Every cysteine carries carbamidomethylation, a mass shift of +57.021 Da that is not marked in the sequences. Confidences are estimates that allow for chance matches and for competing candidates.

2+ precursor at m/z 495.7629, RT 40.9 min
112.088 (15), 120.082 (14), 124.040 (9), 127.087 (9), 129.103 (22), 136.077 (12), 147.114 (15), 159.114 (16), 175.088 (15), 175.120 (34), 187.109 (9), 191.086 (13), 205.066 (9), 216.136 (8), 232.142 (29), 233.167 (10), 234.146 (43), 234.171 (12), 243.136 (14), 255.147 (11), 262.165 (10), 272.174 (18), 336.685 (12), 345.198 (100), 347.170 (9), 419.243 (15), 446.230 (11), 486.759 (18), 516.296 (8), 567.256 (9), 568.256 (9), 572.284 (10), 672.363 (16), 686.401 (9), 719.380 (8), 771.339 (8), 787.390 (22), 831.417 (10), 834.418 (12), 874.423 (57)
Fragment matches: y1 +R at 175.12 | y2 +P at 272.17 | y3 +F at 419.24 | y5++ +NR at 345.20 | y7++ +SD at 446.23 | b2 +VS at 187.11 | b5 +DNR at 572.28 | y2-NH3 at 255.15 | y5-NH3 at 672.36 | y5-NH3++ at 336.69 | y6-NH3 at 787.39 | y7-NH3 at 874.42 | a2 at 159.11 | prec-H2O++ at 486.76 | imm(R-NH3) at 112.09 | imm(F) at 120.08
Peptide matches:
1. VSDNRFPR	99%
PTMs: none | Chemical formula: C42H67N15O13 | Calculated mass: 989.5043 Da | Neutral mass: 989.511 Da | Cleavage: one end was not made by the enzyme | Residues the ladder does not order: N4-R5

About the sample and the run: The sample analysed here came from Bombyx mori. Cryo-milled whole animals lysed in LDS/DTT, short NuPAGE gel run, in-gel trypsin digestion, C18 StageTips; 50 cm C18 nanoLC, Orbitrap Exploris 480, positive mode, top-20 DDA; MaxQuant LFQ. The sample: material: whole animal; time: egg, freshly laid (white); stage: egg. Protein cleavage by trypsin. Instrument: Orbitrap Exploris 480 (fragmentation by HCD).